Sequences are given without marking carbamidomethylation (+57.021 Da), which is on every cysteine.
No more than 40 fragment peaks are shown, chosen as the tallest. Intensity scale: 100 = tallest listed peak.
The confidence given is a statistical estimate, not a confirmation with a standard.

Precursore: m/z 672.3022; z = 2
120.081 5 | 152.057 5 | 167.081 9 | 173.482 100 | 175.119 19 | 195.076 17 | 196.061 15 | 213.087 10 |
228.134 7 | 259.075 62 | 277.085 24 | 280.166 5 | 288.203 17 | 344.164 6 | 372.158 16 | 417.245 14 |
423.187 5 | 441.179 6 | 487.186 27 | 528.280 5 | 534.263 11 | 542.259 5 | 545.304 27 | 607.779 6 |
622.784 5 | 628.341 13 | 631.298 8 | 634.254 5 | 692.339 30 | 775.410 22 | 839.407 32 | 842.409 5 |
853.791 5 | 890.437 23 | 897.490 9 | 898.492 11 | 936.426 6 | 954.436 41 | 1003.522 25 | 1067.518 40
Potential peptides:
#1 EM[Oxidation]LDFM[Oxidation]QELR - 0.99
Modifications: oxidation on M2 and oxidation on M6
Elemental formula: C56H90N14O20S2
Precursor mass error: +0.1 ppm
Matched intensity: 68%
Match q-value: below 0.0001
Protein: Phosphomannomutase (CHLRE_14g626900v5, A0A2K3CYC9)
Position in protein: 26-35
Organism: Chlamydomonas reinhardtii
Stretches of unproven order: none
Peak labels:
imm F 120.081
y1 175.119
b2-CH4SO 213.087
b2-H2O 259.075
b2 277.085
y2 288.203
b3-H2O 372.158
y3 417.245
b4-H2O 487.186
y4-NH3 528.280
y8++ 534.263
y4 545.304
y9++ 607.779
y5-CH4SO 628.341
b5-H2O 634.254
y5 692.339
y6-CH4SO 775.410
y6 839.407
y7-CH4SO 890.437
y7-H2O 936.426
y7 954.436
y8-CH4SO 1003.522
y8 1067.518

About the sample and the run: The biological material was derived from Chlamydomonas reinhardtii. The sample: material: soluble secretome of mating gametes; extract: SDS-PAGE gel slice, tryptic digest. The peptides come from proteins digested with trypsin. MS instrument: Orbitrap Fusion | fragmentation: HCD.